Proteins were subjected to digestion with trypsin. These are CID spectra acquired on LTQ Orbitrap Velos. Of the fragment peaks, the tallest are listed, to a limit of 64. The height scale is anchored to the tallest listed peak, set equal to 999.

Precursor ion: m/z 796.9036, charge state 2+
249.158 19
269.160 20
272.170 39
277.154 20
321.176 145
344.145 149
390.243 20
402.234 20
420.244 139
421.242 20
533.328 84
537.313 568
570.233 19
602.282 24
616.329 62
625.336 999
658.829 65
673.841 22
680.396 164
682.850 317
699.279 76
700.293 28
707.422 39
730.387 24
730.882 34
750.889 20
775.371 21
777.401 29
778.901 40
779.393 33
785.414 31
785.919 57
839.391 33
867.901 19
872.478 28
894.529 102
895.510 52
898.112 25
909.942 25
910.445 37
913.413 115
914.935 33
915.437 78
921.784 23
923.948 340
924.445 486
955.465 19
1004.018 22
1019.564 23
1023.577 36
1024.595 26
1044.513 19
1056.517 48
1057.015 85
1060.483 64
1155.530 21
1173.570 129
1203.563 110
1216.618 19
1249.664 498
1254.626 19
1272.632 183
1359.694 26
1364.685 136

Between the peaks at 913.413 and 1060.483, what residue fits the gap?
For a gap of 147.070, the match is phenylalanine (F), with residue mass 147.068.

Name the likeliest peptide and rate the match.
DLDPEETLFIVSSK [secure]

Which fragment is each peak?
321.18 (y3), 420.24 (y4), 533.33 (y5), 680.40 (y6), 894.53 (y8), 1023.58 (y9), 1249.66 (y11), 625.34 (y11²⁺), 1364.69 (y12), 682.85 (y12²⁺), 344.15 (b3), 570.23 (b5), 699.28 (b6), 913.41 (b8), 1060.48 (b9), 1173.57 (b10), 1272.63 (b11), 402.23 (y4-H2O), 616.33 (y11-H2O²⁺), 673.84 (y12-H2O²⁺), 730.39 (y13-H2O²⁺), 730.88 (y13-NH3²⁺), 1254.63 (b11-H2O)

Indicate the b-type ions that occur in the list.
b3, b5, b6, b8, b9, b10 and b11.

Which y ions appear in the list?
y3, y4, y5, y6, y8, y9, y11 and y12.